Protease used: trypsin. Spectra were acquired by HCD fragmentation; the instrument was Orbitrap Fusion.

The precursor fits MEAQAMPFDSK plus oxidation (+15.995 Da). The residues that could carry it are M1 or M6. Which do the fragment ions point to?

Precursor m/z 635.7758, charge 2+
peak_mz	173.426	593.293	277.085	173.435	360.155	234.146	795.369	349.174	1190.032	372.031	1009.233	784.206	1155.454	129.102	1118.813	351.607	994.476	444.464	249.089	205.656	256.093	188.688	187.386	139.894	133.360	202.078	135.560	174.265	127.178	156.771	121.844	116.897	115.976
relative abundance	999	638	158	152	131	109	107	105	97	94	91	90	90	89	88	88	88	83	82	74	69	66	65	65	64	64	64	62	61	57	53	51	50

Modification site M1, peptide M(ox)EAQAMPFDSK. b2 at 277.085, y7 at 795.369 and y9 at 994.476 can be matched with the modification on M1, but not with it on M6.

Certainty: very high
Explained peaks:
m/z 234.146: y2
m/z 349.174: y3
m/z 593.293: y5
m/z 795.369: y7
m/z 994.476: y9
m/z 277.085: b2
m/z 129.102: y1-H2O
m/z 249.089: a2
m/z 360.155: PFD internal